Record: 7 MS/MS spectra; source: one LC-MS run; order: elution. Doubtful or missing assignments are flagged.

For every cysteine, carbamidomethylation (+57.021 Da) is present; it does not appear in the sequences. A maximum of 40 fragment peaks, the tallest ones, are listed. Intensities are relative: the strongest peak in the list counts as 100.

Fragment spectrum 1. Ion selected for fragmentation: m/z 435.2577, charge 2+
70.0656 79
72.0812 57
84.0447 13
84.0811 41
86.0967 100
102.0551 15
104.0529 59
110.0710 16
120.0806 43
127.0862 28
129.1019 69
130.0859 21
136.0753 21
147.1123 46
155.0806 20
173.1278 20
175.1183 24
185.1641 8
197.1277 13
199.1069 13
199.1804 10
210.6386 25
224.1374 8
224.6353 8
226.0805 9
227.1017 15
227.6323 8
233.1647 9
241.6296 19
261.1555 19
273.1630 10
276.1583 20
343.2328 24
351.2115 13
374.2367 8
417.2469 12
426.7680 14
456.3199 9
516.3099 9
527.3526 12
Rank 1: GPELVLNK [weak, 40%]; else ENVALPVK [very weak, 30%]
Neutral mass: 868.501 Da
Annotated peaks (best match):
70.0656 79 immonium P
72.0812 57 immonium V
84.0447 13 immonium E-H2O
84.0811 41 immonium K-NH3
86.0967 100 immonium L/I
102.0551 15 immonium E
104.0529 59 ?
110.0710 16 ?
120.0806 43 ?
127.0862 28 a2+
129.1019 69 y1-H2O+
130.0859 21 y1-NH3+
136.0753 21 ?
147.1123 46 y1+
155.0806 20 b2+
173.1278 20 ?
175.1183 24 ?
185.1641 8 ?
197.1277 13 ?
199.1069 13 ?
199.1804 10 ?
210.6386 25 ?
224.1374 8 ?
224.6353 8 ?
226.0805 9 ?
227.1017 15 ?
227.6323 8 ?
233.1647 9 ?
241.6296 19 ?
261.1555 19 y2+
273.1630 10 ?
276.1583 20 ?
343.2328 24 ?
351.2115 13 ?
374.2367 8 y3+
417.2469 12 ?
426.7680 14 ?
456.3199 9 ?
516.3099 9 ?
527.3526 12 ?

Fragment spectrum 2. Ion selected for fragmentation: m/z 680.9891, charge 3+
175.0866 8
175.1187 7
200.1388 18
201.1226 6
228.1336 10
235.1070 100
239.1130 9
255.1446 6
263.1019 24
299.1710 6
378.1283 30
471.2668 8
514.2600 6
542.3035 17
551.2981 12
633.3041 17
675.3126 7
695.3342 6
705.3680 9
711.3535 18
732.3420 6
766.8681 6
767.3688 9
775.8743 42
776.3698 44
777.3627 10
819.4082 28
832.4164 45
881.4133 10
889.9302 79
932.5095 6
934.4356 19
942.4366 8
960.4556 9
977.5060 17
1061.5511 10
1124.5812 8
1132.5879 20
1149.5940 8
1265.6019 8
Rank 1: no peptide assigned
Neutral mass: 2039.945 Da

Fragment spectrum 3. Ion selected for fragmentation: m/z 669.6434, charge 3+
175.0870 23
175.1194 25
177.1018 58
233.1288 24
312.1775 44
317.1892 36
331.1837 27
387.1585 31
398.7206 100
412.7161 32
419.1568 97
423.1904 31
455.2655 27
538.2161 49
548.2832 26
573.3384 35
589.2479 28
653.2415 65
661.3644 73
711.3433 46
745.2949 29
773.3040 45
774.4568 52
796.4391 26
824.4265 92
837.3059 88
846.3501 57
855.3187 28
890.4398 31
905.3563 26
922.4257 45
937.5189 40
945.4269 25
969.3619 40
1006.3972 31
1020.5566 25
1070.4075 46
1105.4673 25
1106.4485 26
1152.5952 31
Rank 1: ISKPFCSSCNATVENHR [weak, 55%]
Neutral mass: 2005.908 Da
Annotated peaks:
175.0870 23 ?
175.1194 25 y1+
177.1018 58 ?
233.1288 24 ?
312.1775 44 y2+
317.1892 36 ?
331.1837 27 ?
387.1585 31 ?
398.7206 100 ?
412.7161 32 ?
419.1568 97 ?
423.1904 31 ?
455.2655 27 ?
538.2161 49 ?
548.2832 26 ?
573.3384 35 b5+
589.2479 28 ?
653.2415 65 ?
661.3644 73 ?
711.3433 46 ?
745.2949 29 ?
773.3040 45 ?
774.4568 52 ?
796.4391 26 ?
824.4265 92 ?
837.3059 88 ?
846.3501 57 ?
855.3187 28 ?
890.4398 31 ?
905.3563 26 ?
922.4257 45 ?
937.5189 40 ?
945.4269 25 ?
969.3619 40 ?
1006.3972 31 ?
1020.5566 25 ?
1070.4075 46 ?
1105.4673 25 ?
1106.4485 26 ?
1152.5952 31 ?

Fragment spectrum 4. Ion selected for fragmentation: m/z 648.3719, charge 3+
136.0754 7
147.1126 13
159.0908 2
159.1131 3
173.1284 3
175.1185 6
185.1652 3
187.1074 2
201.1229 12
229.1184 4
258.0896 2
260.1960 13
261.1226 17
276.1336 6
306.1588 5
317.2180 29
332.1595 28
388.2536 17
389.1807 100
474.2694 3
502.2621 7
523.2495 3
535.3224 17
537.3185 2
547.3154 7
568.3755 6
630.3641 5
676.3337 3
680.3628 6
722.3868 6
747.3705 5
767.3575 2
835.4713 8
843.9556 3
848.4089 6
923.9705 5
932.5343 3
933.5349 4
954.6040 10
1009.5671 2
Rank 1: KAIGVVPQDTVLFNNSIK [moderate, 80%]
Neutral mass: 1942.094 Da
Annotated peaks:
136.0754 7 ?
147.1126 13 y1+
159.0908 2 ?
159.1131 3 ?
173.1284 3 ?
175.1185 6 ?
185.1652 3 ?
187.1074 2 ?
201.1229 12 ?
229.1184 4 ?
258.0896 2 ?
260.1960 13 y2+
261.1226 17 ?
276.1336 6 ?
306.1588 5 ?
317.2180 29 ?
332.1595 28 ?
388.2536 17 ?
389.1807 100 ?
474.2694 3 ?
502.2621 7 ?
523.2495 3 ?
535.3224 17 ?
537.3185 2 ?
547.3154 7 ?
568.3755 6 b6+
630.3641 5 ?
676.3337 3 ?
680.3628 6 ?
722.3868 6 y6+
747.3705 5 ?
767.3575 2 ?
835.4713 8 y7+
843.9556 3 ?
848.4089 6 ?
923.9705 5 ?
932.5343 3 ?
933.5349 4 ?
954.6040 10 ?
1009.5671 2 b10+

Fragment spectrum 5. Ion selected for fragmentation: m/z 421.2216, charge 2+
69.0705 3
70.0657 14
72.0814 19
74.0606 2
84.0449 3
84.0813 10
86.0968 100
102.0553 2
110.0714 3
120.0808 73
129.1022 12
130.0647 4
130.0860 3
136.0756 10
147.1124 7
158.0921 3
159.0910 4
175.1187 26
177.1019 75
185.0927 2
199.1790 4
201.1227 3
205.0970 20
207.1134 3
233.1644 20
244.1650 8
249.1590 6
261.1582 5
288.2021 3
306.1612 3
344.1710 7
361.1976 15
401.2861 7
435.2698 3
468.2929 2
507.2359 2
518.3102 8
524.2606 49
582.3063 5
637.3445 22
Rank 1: unassigned
Neutral mass: 840.429 Da

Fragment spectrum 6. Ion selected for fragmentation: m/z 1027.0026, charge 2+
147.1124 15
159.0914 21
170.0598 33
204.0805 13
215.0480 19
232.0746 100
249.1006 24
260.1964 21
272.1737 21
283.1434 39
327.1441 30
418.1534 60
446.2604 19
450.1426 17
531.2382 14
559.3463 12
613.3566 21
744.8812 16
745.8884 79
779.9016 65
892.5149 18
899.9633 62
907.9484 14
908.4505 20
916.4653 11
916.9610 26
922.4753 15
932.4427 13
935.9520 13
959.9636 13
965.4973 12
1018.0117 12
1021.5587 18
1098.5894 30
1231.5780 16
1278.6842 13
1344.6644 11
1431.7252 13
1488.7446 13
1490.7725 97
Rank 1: no confident match
Neutral mass: 2051.991 Da

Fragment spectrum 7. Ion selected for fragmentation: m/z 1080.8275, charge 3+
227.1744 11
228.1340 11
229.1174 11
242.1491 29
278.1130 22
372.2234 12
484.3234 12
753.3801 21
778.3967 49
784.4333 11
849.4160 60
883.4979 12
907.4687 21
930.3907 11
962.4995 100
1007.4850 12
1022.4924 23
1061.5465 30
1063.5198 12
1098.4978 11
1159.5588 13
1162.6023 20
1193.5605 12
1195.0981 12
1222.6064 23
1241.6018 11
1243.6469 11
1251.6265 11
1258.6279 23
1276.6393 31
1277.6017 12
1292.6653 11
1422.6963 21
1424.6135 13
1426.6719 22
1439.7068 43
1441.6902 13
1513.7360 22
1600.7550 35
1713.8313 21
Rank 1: unidentified
Neutral mass: 3239.461 Da

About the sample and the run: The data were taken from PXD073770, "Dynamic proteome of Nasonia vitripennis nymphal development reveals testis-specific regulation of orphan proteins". The sample was taken from Nasonia vitripennis. The protease here was trypsin. Run on Q Exactive HF.